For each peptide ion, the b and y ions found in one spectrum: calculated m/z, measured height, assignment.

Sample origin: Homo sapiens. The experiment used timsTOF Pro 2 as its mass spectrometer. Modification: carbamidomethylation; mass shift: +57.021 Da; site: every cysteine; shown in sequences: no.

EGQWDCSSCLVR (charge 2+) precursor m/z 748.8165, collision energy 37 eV
274.187   62 <y_2>
315.130   45 <b_3>
387.271   46 <y_3>
501.209   66 <b_4>
547.302   63 <y_4>
616.236   68 <b_5>
634.334   69 <y_5>
721.366   100 <y_6>
881.397   37 <y_7>
996.424   68 <y_8>
1182.503   35 <y_9>
1322.514   20 <b_11>

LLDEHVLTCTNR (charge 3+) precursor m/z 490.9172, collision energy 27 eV
500.753   82 <y_8(2+)>
550.240   60 <y_4>
565.275   54 <y_9(2+)>
608.304   35 <b_5>
622.788   100 <y_10(2+)>
651.288   62 <y_5>
679.330   29 <y_11(2+)>
707.372   38 <b_6>
764.372   39 <y_6>
820.456   61 <b_7>
863.440   38 <y_7>
1000.499   43 <y_8>
1129.542   24 <y_9>

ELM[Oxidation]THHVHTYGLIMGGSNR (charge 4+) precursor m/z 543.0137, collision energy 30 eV
376.194   38 <y_3>
433.215   75 <y_4>
490.237   68 <y_5>
621.277   36 <y_6>
633.290   42 <b_10(2+)>
653.322   3 <y_12(2+)>
661.801   30 <b_11(2+)>
718.343   100 <b_12(2+)>
734.361   23 <y_7>
765.335   29 <b_6>

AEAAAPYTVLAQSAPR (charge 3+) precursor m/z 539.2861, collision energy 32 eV
201.087   79 <b_2>
272.172   54 <y_2>
343.161   62 <b_4>
343.209   49 <y_3>
430.241   96 <y_4>
511.251   33 <b_6>
558.299   64 <y_5>
601.830   41 <y_11(2+)>
629.337   24 <y_6>
674.314   35 <b_7>
742.421   100 <y_7>
775.362   20 <b_8>
841.489   34 <y_8>
942.537   38 <y_9>
1105.600   48 <y_10>

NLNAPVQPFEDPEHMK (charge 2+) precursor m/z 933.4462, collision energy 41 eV
228.134   48 <b_2>
342.177   74 <b_3>
413.214   100 <b_4>
415.212   72 <y_3>
609.336   31 <b_6>
641.308   65 <y_5>
737.394   32 <b_7>
756.334   54 <y_6>
981.515   52 <b_9>
1129.498   17 <y_9>
1257.557   46 <y_10>
1356.625   43 <y_11>
1453.678   58 <y_12>

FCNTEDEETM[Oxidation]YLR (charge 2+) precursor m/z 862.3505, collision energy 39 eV
288.203   36 <y_2>
308.106   31 <b_2>
422.149   55 <b_3>
451.266   100 <y_3>
523.197   28 <b_4>
598.302   14 <y_4>
652.240   16 <b_5>
699.349   31 <y_5>
767.266   34 <b_6>
828.392   29 <y_6>
896.309   21 <b_7>
957.435   26 <y_7>
1025.352   15 <b_8>
1072.462   32 <y_8>
1201.504   28 <y_9>
1273.435   14 <b_10>
1302.552   39 <y_10>
1416.595   14 <y_11>

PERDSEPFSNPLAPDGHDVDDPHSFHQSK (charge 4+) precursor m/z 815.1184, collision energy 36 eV
362.203   20 <y_3>
383.204   16 <b_3>
406.183   33 <b_7(2+)>
435.714   31 <y_7(2+)>
479.717   58 <b_8(2+)>
484.241   84 <y_8(2+)>
498.231   34 <b_4>
499.262   30 <y_4>
523.233   41 <b_9(2+)>
541.754   21 <y_9(2+)>
580.254   100 <b_10(2+)>
585.263   15 <b_5>
628.781   29 <b_11(2+)>
646.331   25 <y_5>
685.323   32 <b_12(2+)>
714.305   35 <b_6>
720.841   68 <b_13(2+)>
733.363   29 <y_6>
774.845   24 <y_13(2+)>
803.356   31 <y_14(2+)>
811.358   21 <b_7>
826.881   20 <b_15(2+)>
860.869   27 <y_15(2+)>
870.422   17 <y_7>
909.396   56 <y_16(2+)>
923.921   28 <b_17(2+)>
944.914   77 <y_17(2+)>
958.427   9 <b_8>
967.474   21 <y_8>
1001.456   25 <y_18(2+)>
1030.969   22 <b_19(2+)>
1045.458   25 <b_9>
1049.983   16 <y_19(2+)>
1082.501   22 <y_9>
1107.004   22 <y_20(2+)>
1145.996   31 <b_21(2+)>
1150.520   22 <y_21(2+)>
1159.501   21 <b_10>
1197.528   14 <y_10>

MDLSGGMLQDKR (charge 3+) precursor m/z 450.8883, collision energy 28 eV
247.075   26 <b_2>
303.214   49 <y_2>
418.241   61 <y_3>
424.226   65 <y_7(2+)>
452.737   82 <y_8(2+)>
496.253   100 <y_9(2+)>
546.299   72 <y_4>
552.795   13 <y_10(2+)>
610.309   58 <y_11(2+)>
659.383   73 <y_5>
790.424   67 <y_6>
805.358   39 <b_8>
847.445   78 <y_7>
904.467   42 <y_8>
991.499   57 <y_9>

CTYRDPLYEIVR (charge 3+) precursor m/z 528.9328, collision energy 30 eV
262.086   49 <b_2>
291.129   50 <b_4(2+)>
348.642   51 <b_5(2+)>
387.271   41 <y_3>
445.261   40 <y_7(2+)>
516.314   100 <y_4>
581.250   26 <b_4>
662.356   28 <y_10(2+)>
679.377   59 <y_5>
696.277   45 <b_5>
712.880   36 <y_11(2+)>
792.461   35 <y_6>
793.330   36 <b_6>
889.514   15 <y_7>
906.414   26 <b_7>
1198.520   39 <b_9>